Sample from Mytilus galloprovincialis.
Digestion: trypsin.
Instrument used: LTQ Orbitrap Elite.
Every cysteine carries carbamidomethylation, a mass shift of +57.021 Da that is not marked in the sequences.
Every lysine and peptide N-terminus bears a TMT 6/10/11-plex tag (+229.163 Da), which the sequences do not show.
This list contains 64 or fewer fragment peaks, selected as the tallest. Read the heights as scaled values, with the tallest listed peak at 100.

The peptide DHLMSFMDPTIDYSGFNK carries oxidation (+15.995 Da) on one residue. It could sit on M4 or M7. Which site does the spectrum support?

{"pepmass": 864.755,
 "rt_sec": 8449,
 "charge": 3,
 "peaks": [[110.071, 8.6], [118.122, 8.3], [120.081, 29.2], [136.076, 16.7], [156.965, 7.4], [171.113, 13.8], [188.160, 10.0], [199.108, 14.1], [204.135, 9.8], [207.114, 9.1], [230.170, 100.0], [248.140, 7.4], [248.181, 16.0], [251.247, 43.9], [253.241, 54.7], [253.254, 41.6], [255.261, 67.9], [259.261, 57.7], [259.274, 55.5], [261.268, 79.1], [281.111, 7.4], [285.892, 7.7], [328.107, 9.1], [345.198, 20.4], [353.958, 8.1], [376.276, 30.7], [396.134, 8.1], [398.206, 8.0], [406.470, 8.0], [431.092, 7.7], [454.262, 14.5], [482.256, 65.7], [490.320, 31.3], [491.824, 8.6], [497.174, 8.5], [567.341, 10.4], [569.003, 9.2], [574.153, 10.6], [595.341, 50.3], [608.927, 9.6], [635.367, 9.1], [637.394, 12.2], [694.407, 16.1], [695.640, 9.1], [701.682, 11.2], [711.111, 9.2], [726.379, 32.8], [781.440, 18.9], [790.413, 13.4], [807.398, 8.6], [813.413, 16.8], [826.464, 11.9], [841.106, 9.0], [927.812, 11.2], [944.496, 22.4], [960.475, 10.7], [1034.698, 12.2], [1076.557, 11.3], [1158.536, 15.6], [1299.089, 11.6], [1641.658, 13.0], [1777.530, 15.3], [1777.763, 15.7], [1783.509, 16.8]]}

The site is M7, and the peptide is written DHLMSFM[Oxidation]DPTIDYSGFNK. Evidence: b4 at 726.379, b5 at 813.413 and b6 at 960.475. Fits M7. Does not fit M4.

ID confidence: 99%
Fragment annotation:
- y1, 376.276
- y2, 490.320
- y3, 637.394
- y4, 694.407
- y5, 781.440
- y6, 944.496
- b1, 345.198
- b2, 482.256
- b3, 595.341
- b4, 726.379
- b5, 813.413
- b6, 960.475
- b5-H2O²⁺, 398.206
- a2, 454.262
- a3, 567.341
- imm. H, 110.071
- imm. F, 120.081
- imm. Y, 136.076
- whole tag, 230.170